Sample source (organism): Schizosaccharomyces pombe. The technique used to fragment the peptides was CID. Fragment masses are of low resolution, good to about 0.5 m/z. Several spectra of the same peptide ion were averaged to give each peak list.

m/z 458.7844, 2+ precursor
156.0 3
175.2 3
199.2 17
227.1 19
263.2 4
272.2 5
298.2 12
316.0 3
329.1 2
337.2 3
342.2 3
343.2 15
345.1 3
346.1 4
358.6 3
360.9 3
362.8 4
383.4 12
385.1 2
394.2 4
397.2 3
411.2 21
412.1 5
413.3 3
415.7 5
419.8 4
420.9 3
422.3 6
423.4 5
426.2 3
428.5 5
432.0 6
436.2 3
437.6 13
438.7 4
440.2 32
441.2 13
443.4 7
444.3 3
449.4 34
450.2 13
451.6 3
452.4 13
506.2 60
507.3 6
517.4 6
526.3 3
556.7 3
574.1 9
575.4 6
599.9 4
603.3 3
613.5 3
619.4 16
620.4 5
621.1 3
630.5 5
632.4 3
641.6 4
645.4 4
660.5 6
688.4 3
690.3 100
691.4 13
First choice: LIAIYAPR - near certain, 99%
Explained intensity: 58%; Backbone bonds with an ion: 6 of 7; Order not fixed by the main ion series: none
What each peak is: 175.2 is y_1; 199.2 is a_2; 227.1 is b_2; 272.2 is y_2; 298.2 is b_3; 343.2 is y_3; 411.2 is b_4; 412.1 is b_4 13C; 449.4 is precursor-18(2+); 506.2 is y_4; 507.3 is y_4 13C; 574.1 is b_5; 619.4 is y_5; 620.4 is y_5 13C; 645.4 is b_6; 690.3 is y_6; 691.4 is y_6 13C